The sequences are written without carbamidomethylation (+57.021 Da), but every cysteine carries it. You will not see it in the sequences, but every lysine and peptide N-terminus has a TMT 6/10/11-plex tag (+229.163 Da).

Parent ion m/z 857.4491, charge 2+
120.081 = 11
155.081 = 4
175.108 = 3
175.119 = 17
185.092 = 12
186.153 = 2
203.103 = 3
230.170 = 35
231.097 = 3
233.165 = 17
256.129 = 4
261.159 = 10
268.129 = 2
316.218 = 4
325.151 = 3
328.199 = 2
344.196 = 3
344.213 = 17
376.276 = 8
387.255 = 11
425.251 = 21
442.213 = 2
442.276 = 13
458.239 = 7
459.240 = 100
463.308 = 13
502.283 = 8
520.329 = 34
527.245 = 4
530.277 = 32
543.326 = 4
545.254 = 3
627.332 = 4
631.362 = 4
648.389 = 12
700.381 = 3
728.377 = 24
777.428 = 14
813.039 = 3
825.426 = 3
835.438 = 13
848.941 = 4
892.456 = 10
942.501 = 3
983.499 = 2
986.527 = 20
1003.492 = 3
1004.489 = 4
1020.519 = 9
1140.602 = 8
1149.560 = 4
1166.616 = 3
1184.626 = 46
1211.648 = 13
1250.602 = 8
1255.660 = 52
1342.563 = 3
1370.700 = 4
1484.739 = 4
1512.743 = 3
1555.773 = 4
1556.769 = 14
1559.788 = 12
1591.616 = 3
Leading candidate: NDAPTPGTSTTPGLR
Reliability: near certain, 99%
Monoisotopic mass: 1712.8896 Da; Explained intensity: 62%; Cleavages seen: 10 of 14; Species: Homo sapiens; Stretches of unproven order: G7-T8, S9-T10, P12-L14
Fragment matches:
- 155.081: internal PG
- 175.108: internal TT-28
- 175.119: y1
- 185.092: internal TT-18
- 203.103: internal TT
- 230.170: intact tag
- 256.129: internal TPG
- 316.218: a1
- 328.199: y3-17
- 344.213: b1
- 425.251: y4-17
- 442.213: b2-17
- 442.276: y4
- 459.240: b2
- 502.283: a3
- 530.277: b3
- 543.326: y5
- 545.254: internal PGTSTT
- 627.332: b4
- 700.381: a5
- 728.377: b5
- 825.426: b6
- 848.941: p-17(2+)
- 983.499: b8
- 986.527: y10
- 1166.616: y12-18
- 1184.626: y12
- 1255.660: y13
- 1370.700: y14

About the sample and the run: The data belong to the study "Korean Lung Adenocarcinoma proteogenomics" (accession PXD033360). Sample species: Homo sapiens. The sample: material: lung tissue; clinical group: never-smoker lung adenocarcinoma without EGFR or ALK alteration; extract: tryptic peptides, high-pH reversed-phase fraction, global proteome; fraction: 18. Digestion: trypsin. Instrument: Q Exactive (fragmentation by HCD).